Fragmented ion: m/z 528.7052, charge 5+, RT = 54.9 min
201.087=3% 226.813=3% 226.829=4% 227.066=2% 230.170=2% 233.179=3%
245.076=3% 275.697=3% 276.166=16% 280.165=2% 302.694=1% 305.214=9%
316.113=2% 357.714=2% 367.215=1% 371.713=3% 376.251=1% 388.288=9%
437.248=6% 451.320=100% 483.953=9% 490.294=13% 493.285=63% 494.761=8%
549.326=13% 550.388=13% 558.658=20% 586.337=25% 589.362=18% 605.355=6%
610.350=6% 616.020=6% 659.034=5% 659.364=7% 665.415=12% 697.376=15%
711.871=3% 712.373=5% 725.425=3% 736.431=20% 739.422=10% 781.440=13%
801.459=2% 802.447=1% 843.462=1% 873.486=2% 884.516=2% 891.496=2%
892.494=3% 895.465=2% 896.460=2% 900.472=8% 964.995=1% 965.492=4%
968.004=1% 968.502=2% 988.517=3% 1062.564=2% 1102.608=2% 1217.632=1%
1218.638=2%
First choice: (tmtpro)-NAVFHDGK(tmtpro)PVTAEDVK(tmtpro) [99%]
Modified residues: a TMTpro tag on the N-terminus, a TMTpro tag on K8 and a TMTpro tag on K16; Calculated mass: 2638.4900 Da; Mass error: -0.2 ppm; Cleavages seen: 11 of 15; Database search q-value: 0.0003; Protein match: ABC-type Dipeptide transport protein, periplasmic (dppA, Q6MQU9); Organism: Bdellovibrio bacteriovorus; Precursor neutral mass: 2638.490 Da; Order not shown by the fragments: N1-A2, G7-K8, P9-V10, T11-A12
Peak annotations: int(AE) = 201.09 | int(ED-H2O) = 227.07 | int(ED) = 245.08 | y2²⁺ = 275.70 | whole tag = 305.21 | int(AED) = 316.11 | b5²⁺ = 437.25 | y1 = 451.32 | b2 = 490.29 | b8³⁺ = 493.29 | b6²⁺ = 494.76 | y2 = 550.39 | b10³⁺ = 558.66 | b3 = 589.36 | int(DGK(tmtpro)) = 605.36 | b12³⁺ = 616.02 | b13³⁺ = 659.03 | b13³⁺ 13C = 659.36 | y3 = 665.42 | b14³⁺ = 697.38 | b4 = 736.43 | b8²⁺ = 739.42 | b5 = 873.49 | b6 = 988.52 | y15-NH3²⁺ = 1102.61

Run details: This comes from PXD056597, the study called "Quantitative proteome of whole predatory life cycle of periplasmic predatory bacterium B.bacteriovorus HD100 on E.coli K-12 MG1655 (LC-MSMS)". Organism of origin: Bdellovibrio bacteriovorus HD100. Experimental condition: strain: HD100 and K-12 MG1655; material: cell pellet; genotype: wild type; medium: Ca/HEPES buffer. The digestion used trypsin. The data come from Orbitrap Fusion Lumos.